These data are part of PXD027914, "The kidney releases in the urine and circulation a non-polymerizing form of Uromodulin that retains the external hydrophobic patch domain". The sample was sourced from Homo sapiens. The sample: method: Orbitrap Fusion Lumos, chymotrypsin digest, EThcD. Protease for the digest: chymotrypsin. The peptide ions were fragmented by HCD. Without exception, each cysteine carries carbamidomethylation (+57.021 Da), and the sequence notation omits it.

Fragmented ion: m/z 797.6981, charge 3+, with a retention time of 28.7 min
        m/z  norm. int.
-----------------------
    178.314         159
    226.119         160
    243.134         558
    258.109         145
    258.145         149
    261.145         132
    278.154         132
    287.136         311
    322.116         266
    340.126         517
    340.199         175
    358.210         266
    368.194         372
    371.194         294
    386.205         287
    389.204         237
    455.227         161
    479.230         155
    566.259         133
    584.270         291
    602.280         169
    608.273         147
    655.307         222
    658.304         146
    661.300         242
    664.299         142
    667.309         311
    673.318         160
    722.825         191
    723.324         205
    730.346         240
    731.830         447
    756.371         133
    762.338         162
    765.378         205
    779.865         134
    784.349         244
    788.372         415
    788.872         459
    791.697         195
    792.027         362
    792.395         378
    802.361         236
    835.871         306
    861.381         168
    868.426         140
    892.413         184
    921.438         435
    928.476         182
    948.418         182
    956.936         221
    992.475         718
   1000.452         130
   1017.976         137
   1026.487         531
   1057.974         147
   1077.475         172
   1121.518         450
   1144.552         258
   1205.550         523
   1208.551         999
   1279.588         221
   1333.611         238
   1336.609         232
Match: SDHPEKVNKDDEEFIESNKM, highly likely, 90%
Elemental formula: C100H155N27O39S | Error: +1.2 ppm | Matched intensity: 26% | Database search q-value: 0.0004 | Protein: Ceruloplasmin (CP, P00450) | Observed mass: 2390.072 Da
Peak identities:
y(2)	278.154
y(4)	479.230
y(5)	608.273
y(7)	868.426
y(17) 2+	1026.487
y(18) 3+	730.346
b(3)	340.126
b(13) 2+	762.338
b(14) 2+	835.871
b(15) 2+	892.413
b(16) 2+	956.936
b(17) 2+	1000.452
b(19) 2+	1121.518
y(17)-NH3 2+	1017.976
b(3)-H2O	322.116
b(16)-NH3 2+	948.418
prec-H2O 3+	791.697
prec-NH3 3+	792.027